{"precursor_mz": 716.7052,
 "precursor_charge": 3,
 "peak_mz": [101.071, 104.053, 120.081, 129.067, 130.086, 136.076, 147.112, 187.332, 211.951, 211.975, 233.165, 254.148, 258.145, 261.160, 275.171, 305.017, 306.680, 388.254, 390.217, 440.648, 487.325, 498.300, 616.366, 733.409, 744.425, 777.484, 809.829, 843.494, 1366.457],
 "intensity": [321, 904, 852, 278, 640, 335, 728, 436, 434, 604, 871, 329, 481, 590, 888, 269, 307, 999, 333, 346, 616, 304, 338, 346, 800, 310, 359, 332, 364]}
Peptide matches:
  IFQENAEIGTMAVQEVIQK (prob. 90%)
Modified residues: none
Theoretical neutral mass: 2147.0933 Da
Precursor error: +0.2 ppm
Bond coverage: 8 of 18
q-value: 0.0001
Source protein: Uncharacterized HTH-type transcriptional regulator YhgD (yhgD, P32398)
Observed mass: 2147.094 Da
Ion assignments: Imm-Q 101.07 | Imm-M 104.05 | Imm-F 120.08 | y1-NH3 130.09 | y1 147.11 | a2 233.17 | y2-NH3 258.15 | b2 261.16 | y2 275.17 | y3 388.25 | y4 487.33 | y5 616.37 | y6 744.43 | y7 843.49

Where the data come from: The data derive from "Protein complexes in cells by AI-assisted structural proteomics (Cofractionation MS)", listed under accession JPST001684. The analysed material came from Bacillus subtilis subsp. subtilis str. 168. Recorded for this sample: strain: 168. The sample was digested using trypsin. The mass spectrometer was Q Exactive.